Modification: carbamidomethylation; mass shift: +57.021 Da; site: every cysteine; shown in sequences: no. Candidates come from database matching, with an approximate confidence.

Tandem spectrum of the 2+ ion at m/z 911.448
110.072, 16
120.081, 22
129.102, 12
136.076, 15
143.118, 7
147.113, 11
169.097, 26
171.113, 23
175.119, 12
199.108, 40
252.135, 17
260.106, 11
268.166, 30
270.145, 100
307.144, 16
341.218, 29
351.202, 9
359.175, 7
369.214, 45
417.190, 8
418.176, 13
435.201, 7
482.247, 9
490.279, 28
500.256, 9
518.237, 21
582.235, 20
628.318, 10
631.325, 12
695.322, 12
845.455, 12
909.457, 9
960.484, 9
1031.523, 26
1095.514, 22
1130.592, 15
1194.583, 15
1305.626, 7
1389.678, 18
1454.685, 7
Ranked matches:
- TPAVMQVADTLLM(+15.99)QCK (99%)
Mods: oxidation on M13 | Elemental formula: C76H132N20O25S3 | Calculated mass: 1820.8835 Da | Matched intensity: 85% | Bonds covered: 12 of 15 | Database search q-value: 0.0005 | Observed mass: 1820.881 Da | Order not shown by the fragments: T1-P2, A8-D9, T10-L11
Identified fragments: 129.102 (y1-H2O) | 147.113 (y1) | 169.097 (int PA) | 171.113 (a2) | 199.108 (b2) | 252.135 (b3-H2O) | 260.106 (int MQ) | 268.166 (int PAV) | 270.145 (b3) | 307.144 (y2) | 341.218 (a4) | 351.202 (b4-H2O) | 359.175 (int VMQ) | 369.214 (b4) | 417.190 (y3-H2O) | 418.176 (y3-NH3) | 435.201 (y3) | 482.247 (b5-H2O) | 500.256 (b5) | 518.237 (y4-CH4SO) | 582.235 (y4) | 628.318 (b6) | 631.325 (y5-CH4SO) | 695.322 (y5) | 845.455 (y7-CH4SO) | 909.457 (y7) | 960.484 (y8-CH4SO) | 1031.523 (y9-CH4SO) | 1095.514 (y9) | 1130.592 (y10-CH4SO) | 1194.583 (y10) | 1305.626 (y11-NH3) | 1389.678 (y12-CH4SO)

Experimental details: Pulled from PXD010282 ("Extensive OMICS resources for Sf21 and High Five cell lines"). Species listed for the study: Spodoptera frugiperda and Trichoplusia ni. Sample details: strain: Sf21; material: cells; extract: tryptic peptides, high pH reversed-phase prefractionated; method: MaxQuant Andromeda peak list, HCD FTMS. The protein sample was treated with trypsin for digestion. The software merged each recognised isotope cluster into one peak at charge 1.